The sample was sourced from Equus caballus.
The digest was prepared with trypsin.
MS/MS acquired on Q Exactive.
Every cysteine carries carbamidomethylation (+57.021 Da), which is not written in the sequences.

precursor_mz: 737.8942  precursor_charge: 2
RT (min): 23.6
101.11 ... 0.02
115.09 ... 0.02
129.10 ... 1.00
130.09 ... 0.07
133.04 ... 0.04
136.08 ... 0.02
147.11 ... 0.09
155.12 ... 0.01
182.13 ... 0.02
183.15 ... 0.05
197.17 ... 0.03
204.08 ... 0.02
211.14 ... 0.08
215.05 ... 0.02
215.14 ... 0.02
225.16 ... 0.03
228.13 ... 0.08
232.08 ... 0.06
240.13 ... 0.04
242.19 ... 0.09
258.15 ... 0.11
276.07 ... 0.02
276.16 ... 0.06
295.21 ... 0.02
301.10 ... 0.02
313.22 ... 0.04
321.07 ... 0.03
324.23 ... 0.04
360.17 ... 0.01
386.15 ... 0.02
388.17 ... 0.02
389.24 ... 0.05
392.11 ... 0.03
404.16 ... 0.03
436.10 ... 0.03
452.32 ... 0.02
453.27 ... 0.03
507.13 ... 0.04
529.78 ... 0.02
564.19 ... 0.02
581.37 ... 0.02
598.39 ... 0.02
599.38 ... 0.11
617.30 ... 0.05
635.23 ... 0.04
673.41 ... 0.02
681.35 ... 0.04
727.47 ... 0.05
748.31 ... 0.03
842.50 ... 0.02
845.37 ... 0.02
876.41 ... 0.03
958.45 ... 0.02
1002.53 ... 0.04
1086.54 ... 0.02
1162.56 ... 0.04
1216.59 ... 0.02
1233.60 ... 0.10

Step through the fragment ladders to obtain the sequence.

Precursor: m/z 737.8942; charge: 2+; neutral mass: 1473.774 Da.

Reading from the C-terminal end, the y series starts at water plus a proton (19.018):
y1 147.11: +128.09 = K
y2 276.16: +129.05 = possibly E
y3 389.24: +113.08 = L/I
y5 599.38: +210.14 = possibly L/I + P
y6 727.47: +128.09 = K
y7 842.50: +115.03 = D
y8 1002.53: +160.03 = C(+57.02)
y9 1162.56: +160.03 = C(+57.02)
y10 1233.60: +71.04 = A
Interval from the last y ion to the full peptide (MH+): 241.18 = possibly K + L/I

Here is the b series, read from the N-terminus and starting from a proton (1.007):
b2 242.19: +241.18 = possibly K + L/I
b3 313.22: +71.03 = A
b? 748.31: +435.09 = a stretch of undetermined residues
b? 876.41: +128.10 = K
b? 1086.54: +210.13 = possibly L/I + P
Between the last b ion and the whole peptide (MH+ - H2O): 370.23 = a stretch of undetermined residues

Together the steps give [241.18]ACCDK[210.13]L[129.05]K, with each open stretch written as its mass. L is written for L/I.

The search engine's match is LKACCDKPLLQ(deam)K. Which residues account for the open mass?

241.18 Da is LK, whose residues add up to 241.179.
210.13 Da is PL, whose residues add up to 210.137.
129.05 Da is Q(deam), whose residues add up to 129.043.
Its calculated mass is 1473.768 Da, and the precursor gives 1473.774.

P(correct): 0.99
Assignments: 147.11 y1+ +K | 276.16 y2+ +Q(deam) | 389.24 y3+ +L | 599.38 y5+ +PL | 727.47 y6+ +K | 842.50 y7+ +D | 1002.53 y8+ +C | 1162.56 y9+ +C | 1233.60 y10+ +A | 617.30 y10++ | 681.35 y11++ +K | 242.19 b2+ +LK | 313.22 b3+ +A | 748.31 b6+ +CCD | 876.41 b7+ +K | 1086.54 b9+ +PL | 129.10 y1-H2O+ | 130.09 y1-NH3+ | 258.15 y2-H2O+ | 225.16 b2-NH3+ | 295.21 b3-H2O+ | 324.23 internal PLL | 360.17 internal KAC | 392.11 internal ACC | 404.16 internal CDK | 436.10 internal CCD | 452.32 internal KPLL | 453.27 internal PLLQ(deam) | 507.13 internal ACCD | 564.19 internal CCDK | 101.11 imm. K | 133.04 imm. C(cam)